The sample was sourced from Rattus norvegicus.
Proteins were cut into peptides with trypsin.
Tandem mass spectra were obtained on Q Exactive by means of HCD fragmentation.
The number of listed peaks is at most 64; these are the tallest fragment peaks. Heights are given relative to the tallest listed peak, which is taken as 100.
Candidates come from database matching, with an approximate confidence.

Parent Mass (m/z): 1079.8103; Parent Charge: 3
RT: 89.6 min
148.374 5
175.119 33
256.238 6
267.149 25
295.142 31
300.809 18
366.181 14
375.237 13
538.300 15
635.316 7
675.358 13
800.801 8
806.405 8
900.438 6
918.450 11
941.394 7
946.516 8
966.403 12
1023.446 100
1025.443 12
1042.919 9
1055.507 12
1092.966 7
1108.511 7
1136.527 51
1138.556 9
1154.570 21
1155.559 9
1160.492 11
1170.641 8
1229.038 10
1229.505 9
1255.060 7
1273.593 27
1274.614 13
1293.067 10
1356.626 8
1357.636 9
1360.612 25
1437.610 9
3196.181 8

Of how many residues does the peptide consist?
Residues: 27.

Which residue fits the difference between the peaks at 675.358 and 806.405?
The gap equals 131.047 and corresponds to methionine (M), which has a residue mass of 131.040.

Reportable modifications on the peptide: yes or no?
Yes, specifically carbamidomethylation on C13 and carbamidomethylation on C21.

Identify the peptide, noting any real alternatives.
FFASSIQHHVSDC[Carbamidomethyl]TEMSHLGC[Carbamidomethyl]MHYTVR
ID confidence: 99%

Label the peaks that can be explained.
y1 175.119 | a2 267.149 | b2 295.142 | b3 366.181 | y3 375.237 | y4 538.300 | b6-H2O 635.316 | y5 675.358 | y6 806.405 | b8-H2O 900.438 | b8 918.450 | y15 2+ 941.394 | y8 1023.446 | b18-NH3 2+ 1042.919 | b9 1055.507 | y9 1136.527 | b10 1154.570 | y19 2+ 1160.492 | y20 2+ 1229.038 | y10 1273.593 | y21 2+ 1293.067 | b12 1356.626 | b12 isotope 1357.636 | y11 1360.612

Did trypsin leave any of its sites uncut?
Missed cleavages: none.

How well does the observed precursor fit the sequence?
We calculate m/z 1079.8089, so the error is +1.3 ppm.